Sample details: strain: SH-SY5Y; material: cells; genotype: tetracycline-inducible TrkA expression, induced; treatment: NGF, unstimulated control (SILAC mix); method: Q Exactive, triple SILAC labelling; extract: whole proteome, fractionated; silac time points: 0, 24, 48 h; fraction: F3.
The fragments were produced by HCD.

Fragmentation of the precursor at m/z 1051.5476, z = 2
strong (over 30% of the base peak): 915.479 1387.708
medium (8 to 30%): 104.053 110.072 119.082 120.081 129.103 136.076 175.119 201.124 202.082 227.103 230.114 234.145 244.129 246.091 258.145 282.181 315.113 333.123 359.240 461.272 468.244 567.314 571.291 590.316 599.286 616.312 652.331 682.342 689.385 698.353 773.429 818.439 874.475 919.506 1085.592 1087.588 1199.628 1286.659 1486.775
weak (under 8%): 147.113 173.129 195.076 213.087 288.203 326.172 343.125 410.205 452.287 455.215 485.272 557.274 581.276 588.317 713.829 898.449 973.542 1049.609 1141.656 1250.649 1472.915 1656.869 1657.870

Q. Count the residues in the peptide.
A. It contains 20 residues.

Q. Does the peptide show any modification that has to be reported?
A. No modification to report.

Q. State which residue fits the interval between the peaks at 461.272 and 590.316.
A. Gap: 129.044 | Match: glutamate (E) | Residue mass: 129.043

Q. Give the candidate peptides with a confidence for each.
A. MNSLGLVTSNGLPEVENLSK (confident)

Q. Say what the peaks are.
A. 147.113 (y1 +K); 234.145 (y2 +S); 461.272 (y4 +NL); 590.316 (y5 +E); 689.385 (y6 +V); 915.479 (y8 +PE); 1085.592 (y10 +GL); 1199.628 (y11 +N); 1286.659 (y12 +S); 1387.708 (y13 +T); 1486.775 (y14 +V); 1656.869 (y16 +GL); 246.091 (b2 +MN); 333.123 (b3 +S); 616.312 (b6 +LGL); 129.103 (y1-18); 898.449 (y8-17); 315.113 (b3-18); 599.286 (b6-17); 698.353 (b7-17); 588.317 (a6); 173.129 (internal SL-28); 201.124 (internal SL); 202.082 (internal NS); 227.103 (internal PE); 258.145 (internal SLG); 326.172 (internal PEV); 455.215 (internal PEVE); 682.342 (internal PEVENL); 104.053 (immonium M); 1657.870 (y16 M+1)

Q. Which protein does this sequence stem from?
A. Retinoblastoma-associated protein (RB1, P06400), residues 300 to 319.

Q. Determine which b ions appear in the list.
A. b2, b3 and b6.

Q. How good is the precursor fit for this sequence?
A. +3.9 ppm, based on a calculated m/z of 1051.5435.

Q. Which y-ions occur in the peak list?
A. y1, y2, y4, y5, y6, y8, y10, y11, y12, y13, y14 and y16.